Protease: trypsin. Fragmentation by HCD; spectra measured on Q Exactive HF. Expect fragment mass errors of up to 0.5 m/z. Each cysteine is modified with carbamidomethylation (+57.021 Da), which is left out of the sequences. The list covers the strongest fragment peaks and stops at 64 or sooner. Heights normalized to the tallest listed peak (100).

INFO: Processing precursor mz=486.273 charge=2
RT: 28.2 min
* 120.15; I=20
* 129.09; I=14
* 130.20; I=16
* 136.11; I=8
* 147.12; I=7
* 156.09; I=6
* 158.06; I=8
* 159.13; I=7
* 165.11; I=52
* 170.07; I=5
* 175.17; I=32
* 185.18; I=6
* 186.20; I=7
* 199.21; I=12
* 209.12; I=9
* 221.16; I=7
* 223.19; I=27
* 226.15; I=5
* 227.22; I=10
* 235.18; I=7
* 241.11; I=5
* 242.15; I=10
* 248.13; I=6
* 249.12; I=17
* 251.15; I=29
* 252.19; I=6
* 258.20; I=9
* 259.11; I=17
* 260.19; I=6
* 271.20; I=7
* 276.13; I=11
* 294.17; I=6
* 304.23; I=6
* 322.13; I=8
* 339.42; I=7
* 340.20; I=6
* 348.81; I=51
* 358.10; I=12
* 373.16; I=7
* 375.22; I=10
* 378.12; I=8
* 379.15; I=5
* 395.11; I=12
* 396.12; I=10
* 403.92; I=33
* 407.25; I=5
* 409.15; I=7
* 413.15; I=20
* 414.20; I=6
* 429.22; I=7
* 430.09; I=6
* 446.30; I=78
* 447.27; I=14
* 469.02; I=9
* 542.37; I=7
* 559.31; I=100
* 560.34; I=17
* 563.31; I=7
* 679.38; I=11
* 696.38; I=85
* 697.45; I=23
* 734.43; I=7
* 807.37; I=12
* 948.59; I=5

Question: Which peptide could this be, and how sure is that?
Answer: FQHLASLR
Reliability: confident

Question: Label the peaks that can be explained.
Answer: {"559.31": "y5", "696.38": "y6", "446.30": "y4", "348.81": "y6^2+", "403.92": "y7-H2O^2+", "175.17": "y1", "697.45": "y6 M+1", "413.15": "b3", "259.11": "b2-NH3", "560.34": "y5 M+1", "447.27": "y4 M+1", "395.11": "b3-H2O", "358.10": "y3-NH3", "807.37": "y7-NH3", "276.13": "b2", "679.38": "y6-NH3", "375.22": "y3", "258.20": "b2-H2O", "158.06": "y1-NH3", "542.37": "y5-NH3", "429.22": "y4-NH3", "414.20": "b3 M+1", "248.13": "a2"}

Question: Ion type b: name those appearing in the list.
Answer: b2 and b3.

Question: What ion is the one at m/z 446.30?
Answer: At m/z 446.30: y4, corresponding to the last 4 residues (ASLR), charge 1+.